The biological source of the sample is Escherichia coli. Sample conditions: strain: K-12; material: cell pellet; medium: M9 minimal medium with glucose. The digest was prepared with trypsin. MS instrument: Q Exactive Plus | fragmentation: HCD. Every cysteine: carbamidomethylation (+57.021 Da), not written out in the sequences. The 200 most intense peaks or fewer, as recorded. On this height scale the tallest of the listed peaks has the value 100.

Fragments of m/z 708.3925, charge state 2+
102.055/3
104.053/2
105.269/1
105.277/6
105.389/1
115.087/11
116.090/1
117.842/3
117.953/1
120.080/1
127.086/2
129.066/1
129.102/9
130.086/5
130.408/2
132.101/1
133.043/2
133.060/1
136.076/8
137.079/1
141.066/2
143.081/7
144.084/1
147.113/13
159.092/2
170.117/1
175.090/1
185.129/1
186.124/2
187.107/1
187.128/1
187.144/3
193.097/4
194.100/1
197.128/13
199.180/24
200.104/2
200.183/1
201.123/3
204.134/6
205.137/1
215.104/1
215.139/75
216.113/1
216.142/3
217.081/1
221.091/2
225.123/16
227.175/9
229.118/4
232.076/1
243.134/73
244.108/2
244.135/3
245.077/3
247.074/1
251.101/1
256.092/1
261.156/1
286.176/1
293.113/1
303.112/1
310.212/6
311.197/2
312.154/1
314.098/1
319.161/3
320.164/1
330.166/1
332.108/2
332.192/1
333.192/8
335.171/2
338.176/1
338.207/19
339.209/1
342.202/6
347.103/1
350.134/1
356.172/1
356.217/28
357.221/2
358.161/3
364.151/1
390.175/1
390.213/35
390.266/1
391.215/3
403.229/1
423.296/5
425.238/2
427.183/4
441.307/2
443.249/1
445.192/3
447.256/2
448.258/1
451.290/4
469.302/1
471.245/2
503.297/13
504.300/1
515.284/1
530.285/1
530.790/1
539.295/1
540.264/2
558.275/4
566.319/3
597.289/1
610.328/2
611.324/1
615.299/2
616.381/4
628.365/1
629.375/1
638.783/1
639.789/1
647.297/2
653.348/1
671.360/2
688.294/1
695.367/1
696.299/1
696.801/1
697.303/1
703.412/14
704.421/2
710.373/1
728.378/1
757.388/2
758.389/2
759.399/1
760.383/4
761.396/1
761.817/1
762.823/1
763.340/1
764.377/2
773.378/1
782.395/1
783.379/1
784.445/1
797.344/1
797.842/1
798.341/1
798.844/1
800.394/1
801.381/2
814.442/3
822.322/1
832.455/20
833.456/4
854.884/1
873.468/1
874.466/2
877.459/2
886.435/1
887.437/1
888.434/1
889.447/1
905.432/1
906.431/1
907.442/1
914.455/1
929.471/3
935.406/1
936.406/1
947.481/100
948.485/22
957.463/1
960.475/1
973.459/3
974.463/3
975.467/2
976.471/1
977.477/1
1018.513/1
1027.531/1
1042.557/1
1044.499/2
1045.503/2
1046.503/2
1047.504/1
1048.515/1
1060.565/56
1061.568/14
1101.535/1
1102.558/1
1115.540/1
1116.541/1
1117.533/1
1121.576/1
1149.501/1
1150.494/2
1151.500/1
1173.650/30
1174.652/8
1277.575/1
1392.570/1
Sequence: ELLIDESLIGWK
Conf.: firm, 99%
Modifications: none
Molecular formula: C66H106N14O20
Calculated monoisotopic mass: 1414.7708 Da
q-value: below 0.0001
Source protein: Carbamoyl phosphate synthase large chain (carB, P63737)
Organism: Escherichia coli
Observed mass: 1414.770 Da
Residues the ladder does not order: E1-L2
Annotated peaks: a1 (102.06), y1-H2O (129.10), y1-NH3 (130.09), y1 (147.11), W immonium (159.09), int(LL-CO) (199.18), int(LL-CO) 13C (200.18), int(SL) (201.12), a2 (215.14), int(GW-CO) (216.11), a2 13C (216.14), int(ES) (217.08), b2-H2O (225.12), int(LL) (227.18), int(ID) (229.12), b2 (243.13), int(GW) (244.11), b2 13C (244.14), int(DE) (245.08), int(ESL-H2O) (312.15), int(DES-H2O) (314.10), int(ESL) (330.17), int(DES) (332.11), y2 (333.19), b3-H2O (338.21), b3-H2O 13C (339.21), int(LID) (342.20), b3 (356.22), b3 13C (357.22), int(IDE) (358.16), y3 (390.21), y3 13C (391.22), a4 (441.31), int(ESLI) (443.25), int(IDES) (445.19), b4-H2O (451.29), b4 (469.30), int(LIDE) (471.25), y4 (503.30), y4 13C (504.30), b5-H2O (566.32), y5 (616.38), b6-H2O (695.37), y6 (703.41), y6 13C (704.42), b7-H2O (782.40), y7-H2O (814.44), y7 (832.46), y7 13C (833.46), y8-H2O (929.47), y8 (947.48), y8 13C (948.49), y9-H2O (1042.56), y9 (1060.57), y9 13C (1061.57), y10 (1173.65), y10 13C (1174.65)